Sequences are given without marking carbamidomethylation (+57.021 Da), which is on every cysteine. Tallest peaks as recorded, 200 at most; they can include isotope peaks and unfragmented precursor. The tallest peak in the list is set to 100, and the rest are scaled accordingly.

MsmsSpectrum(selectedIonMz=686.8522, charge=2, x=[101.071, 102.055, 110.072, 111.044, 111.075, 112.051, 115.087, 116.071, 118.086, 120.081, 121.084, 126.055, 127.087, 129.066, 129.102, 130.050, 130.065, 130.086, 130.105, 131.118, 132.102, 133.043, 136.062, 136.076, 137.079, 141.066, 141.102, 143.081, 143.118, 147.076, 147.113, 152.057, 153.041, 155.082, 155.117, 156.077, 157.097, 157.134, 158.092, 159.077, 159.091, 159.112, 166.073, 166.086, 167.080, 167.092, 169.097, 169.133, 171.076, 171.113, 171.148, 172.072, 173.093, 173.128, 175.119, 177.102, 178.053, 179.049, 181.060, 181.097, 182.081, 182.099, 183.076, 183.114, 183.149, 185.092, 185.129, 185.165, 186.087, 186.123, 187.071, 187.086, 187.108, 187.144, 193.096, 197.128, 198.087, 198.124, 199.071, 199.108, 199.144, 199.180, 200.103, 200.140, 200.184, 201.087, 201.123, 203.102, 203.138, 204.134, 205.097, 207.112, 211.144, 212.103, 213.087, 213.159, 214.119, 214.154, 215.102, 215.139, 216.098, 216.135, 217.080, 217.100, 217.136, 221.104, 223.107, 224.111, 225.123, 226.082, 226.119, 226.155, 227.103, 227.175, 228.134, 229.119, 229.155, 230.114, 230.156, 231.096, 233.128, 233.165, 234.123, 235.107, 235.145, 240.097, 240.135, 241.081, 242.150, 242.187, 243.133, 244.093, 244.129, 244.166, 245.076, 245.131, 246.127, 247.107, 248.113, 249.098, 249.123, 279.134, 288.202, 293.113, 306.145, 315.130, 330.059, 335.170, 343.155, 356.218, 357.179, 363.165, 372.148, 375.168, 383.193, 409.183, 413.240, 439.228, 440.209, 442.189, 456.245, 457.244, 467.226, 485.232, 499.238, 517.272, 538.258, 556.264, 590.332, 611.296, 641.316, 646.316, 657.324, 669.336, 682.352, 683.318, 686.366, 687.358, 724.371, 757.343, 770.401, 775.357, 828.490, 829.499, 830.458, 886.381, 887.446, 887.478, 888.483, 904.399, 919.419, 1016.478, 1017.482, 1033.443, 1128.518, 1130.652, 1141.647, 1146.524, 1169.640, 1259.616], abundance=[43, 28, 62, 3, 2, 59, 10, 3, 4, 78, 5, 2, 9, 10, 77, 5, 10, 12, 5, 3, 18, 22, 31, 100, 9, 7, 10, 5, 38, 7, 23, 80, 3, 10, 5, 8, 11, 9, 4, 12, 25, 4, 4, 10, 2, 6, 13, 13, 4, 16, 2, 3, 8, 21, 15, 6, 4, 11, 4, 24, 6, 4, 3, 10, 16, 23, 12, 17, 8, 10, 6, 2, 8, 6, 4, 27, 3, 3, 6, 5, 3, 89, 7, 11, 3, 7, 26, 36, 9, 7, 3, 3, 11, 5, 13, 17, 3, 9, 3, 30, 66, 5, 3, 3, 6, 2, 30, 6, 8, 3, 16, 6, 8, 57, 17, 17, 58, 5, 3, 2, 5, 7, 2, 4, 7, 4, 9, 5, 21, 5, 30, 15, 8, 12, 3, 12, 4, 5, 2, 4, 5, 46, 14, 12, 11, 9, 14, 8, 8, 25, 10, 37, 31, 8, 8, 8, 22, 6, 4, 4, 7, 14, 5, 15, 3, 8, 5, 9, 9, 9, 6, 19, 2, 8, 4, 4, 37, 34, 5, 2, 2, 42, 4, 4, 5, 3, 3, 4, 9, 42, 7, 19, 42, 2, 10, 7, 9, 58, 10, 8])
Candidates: {"ILELEEENDRL": "very high, 99%"}
Mods: none | Molecular formula: C58H97N15O23 | Calculated mass: 1371.6882 Da | Mass error: +1.2 ppm | Share of listed intensity explained: 17% | Bonds covered: 9 of 10 | From protein: Golgb1 protein (Golgb1, B2RWW2) | Precursor neutral mass: 1371.690 Da | Termini: one end was not made by the enzyme | Residues whose order the peaks leave open: N8-D9
What each peak is:
132.102,y1
288.202,y2
517.272,y4
646.316,y5
775.357,y6
904.399,y7
1017.482,y8
1146.524,y9
1259.616,y10
227.175,b2
356.218,b3
757.343,y6-H2O
886.381,y7-H2O
1128.518,y9-H2O
199.180,a2
102.055,Imm-E
200.184,a2 isotope

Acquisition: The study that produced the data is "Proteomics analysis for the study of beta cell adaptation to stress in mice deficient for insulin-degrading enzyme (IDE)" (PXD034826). Sample from Mus musculus. Sample conditions: strain: NOD; material: pancreatic islets. Protease used: trypsin. Acquisition instrument: timsTOF. The software merged each recognised isotope cluster into one peak at charge 1.